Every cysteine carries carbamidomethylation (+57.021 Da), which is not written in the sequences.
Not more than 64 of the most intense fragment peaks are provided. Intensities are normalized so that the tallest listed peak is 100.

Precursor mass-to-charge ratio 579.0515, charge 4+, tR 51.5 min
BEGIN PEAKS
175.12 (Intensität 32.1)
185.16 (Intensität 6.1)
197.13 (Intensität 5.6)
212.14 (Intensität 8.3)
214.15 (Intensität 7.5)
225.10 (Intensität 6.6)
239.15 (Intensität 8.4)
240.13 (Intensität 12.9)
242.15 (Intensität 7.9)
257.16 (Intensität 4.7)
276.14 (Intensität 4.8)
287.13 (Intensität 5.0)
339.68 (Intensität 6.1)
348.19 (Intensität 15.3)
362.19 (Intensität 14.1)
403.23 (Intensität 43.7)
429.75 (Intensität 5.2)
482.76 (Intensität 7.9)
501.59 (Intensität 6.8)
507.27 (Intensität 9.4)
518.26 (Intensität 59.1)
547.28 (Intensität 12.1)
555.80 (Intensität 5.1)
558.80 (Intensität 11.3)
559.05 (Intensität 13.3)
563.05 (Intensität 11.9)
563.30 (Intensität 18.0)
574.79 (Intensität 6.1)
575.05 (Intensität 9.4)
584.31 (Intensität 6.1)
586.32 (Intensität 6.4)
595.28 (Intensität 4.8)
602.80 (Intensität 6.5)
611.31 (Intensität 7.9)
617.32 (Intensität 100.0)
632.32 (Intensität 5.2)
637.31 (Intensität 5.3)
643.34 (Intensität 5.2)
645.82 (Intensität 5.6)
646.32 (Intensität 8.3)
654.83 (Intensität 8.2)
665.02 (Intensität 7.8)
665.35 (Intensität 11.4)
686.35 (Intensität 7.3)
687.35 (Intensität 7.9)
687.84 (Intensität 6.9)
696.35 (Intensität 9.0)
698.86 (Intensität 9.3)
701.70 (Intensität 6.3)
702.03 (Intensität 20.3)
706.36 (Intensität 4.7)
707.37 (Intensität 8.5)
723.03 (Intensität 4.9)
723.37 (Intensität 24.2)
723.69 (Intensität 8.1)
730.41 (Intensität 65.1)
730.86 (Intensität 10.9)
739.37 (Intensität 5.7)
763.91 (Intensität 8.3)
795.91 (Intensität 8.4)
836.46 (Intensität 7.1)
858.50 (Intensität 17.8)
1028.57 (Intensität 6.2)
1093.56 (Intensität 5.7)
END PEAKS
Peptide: KQLESHLQEQSM(+15.99)KLVDVER (confidence 0.99)
Mods: oxidation on M12; Elemental formula: C97H165N29O34S; Calculated monoisotopic mass: 2312.1794 Da; Intensity explained: 74%; Cleavages seen: 14 of 18; Protein match: Non-muscle myosin II heavy chain (Q8SWQ7); Location: 1256-1274; Precursor neutral mass: 2312.177 Da
Matched peaks:
175.12	y1
214.15	internal QL-CO
225.10	internal SH
239.15	b2-H2O
240.13	b2-NH3
242.15	internal QL
257.16	b2
276.14	internal M(+15.99)K
287.13	y2-NH3
362.19	b6++
403.23	y3
429.75	y7++
482.76	b8++
518.26	y4
547.28	b9++
563.05	prec-CH4SO++++
563.30	prec-CH4SO++++ isotope
574.79	prec-NH3++++
575.05	prec-NH3++++ isotope
586.32	b5
602.80	b10-NH3++
611.31	b10++
617.32	y5
645.82	b11-H2O++
646.32	b11-NH3++
654.83	b11++
686.35	y17+++
706.36	b6-NH3
707.37	y12-CH4SO++
723.37	b6
730.41	y6
730.86	y12-NH3++
739.37	y12++
763.91	y13-CH4SO++
795.91	y13++
836.46	b7
858.50	y7
1028.57	y9-CH4SO
1093.56	b9

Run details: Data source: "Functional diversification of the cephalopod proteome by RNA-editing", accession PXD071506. Species listed for the study: Homo sapiens and Doryteuthis pealeii. The peptides result from digestion with trypsin. Data were collected with HCD fragmentation on Orbitrap Exploris 480.